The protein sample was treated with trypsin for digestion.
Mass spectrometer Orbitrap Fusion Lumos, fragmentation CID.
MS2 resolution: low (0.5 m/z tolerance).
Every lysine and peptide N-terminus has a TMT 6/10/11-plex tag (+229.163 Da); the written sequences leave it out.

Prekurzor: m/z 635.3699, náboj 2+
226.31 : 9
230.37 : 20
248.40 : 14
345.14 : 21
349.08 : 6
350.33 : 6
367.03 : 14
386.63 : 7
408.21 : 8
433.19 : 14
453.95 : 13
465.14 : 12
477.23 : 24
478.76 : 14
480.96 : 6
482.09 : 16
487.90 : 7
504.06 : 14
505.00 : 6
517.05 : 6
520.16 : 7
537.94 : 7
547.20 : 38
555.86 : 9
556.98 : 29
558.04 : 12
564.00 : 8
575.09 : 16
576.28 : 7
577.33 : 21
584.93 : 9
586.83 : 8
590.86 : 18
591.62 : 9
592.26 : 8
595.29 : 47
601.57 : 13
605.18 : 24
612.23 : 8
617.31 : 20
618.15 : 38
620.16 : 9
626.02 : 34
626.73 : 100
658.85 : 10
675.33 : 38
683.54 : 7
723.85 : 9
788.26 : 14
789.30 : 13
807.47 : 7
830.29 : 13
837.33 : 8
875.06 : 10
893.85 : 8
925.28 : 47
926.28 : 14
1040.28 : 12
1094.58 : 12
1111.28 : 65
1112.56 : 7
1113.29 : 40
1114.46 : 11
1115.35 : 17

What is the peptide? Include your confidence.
{"DHIQNGK": "95%"}

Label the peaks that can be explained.
p-H2O++ at 626.73 | y6 at 925.28 | b3 at 595.29 | y4 at 675.33 | y3 at 547.20 | b1 at 345.14 | b3-H2O at 577.33 | b2 at 482.09 | y6 isotope at 926.28 | y2 at 433.19 | y5 at 788.26 | a2 at 453.95 | b5 at 837.33

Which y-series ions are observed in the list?
y2, y3, y4, y5 and y6.